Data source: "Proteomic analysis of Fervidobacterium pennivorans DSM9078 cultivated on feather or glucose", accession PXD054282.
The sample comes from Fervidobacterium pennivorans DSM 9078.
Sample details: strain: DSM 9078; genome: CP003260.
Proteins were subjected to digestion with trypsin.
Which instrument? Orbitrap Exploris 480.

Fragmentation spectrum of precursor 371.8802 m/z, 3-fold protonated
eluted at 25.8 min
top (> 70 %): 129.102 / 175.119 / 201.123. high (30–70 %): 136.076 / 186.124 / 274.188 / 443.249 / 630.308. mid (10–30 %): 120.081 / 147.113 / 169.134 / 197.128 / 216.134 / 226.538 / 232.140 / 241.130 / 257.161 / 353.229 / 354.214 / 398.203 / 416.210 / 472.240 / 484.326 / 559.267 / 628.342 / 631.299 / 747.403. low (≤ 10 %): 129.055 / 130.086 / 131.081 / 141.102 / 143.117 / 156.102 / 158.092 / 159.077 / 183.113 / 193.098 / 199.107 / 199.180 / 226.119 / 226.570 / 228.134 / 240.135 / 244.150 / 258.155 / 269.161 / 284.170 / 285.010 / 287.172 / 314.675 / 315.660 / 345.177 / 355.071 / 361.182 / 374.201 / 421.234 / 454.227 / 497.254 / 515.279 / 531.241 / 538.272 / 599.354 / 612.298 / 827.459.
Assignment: ASKEVDIPVR (very strong, 99%)
Elemental formula: C48H84N14O16; Calculated mass: 1112.6190 Da; Precursor error: -0.2 ppm; Bond coverage: 8 of 9; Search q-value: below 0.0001; Protein match: EDD domain protein, DegV family (Ferpe_0426, H9UAM3); Protein positions: 110-119; Species: Fervidobacterium pennivorans; Measured neutral mass: 1112.619 Da; Cleavage: one end was not made by the enzyme
Labelled peaks:
a2 131.081
y1-NH3 158.092
b2 159.077
y1 175.119
y3++ 186.124
y2-NH3 257.161
b3-H2O 269.161
y2 274.188
b3 287.172
b6++ 315.660
int SKE 345.177
y3-H2O 353.229
y3-NH3 354.214
b4-H2O 398.203
b4 416.210
int KEVD 472.240
y4 484.326
b5 515.279
y5 599.354
b6-H2O 612.298
b6 630.308
y7 827.459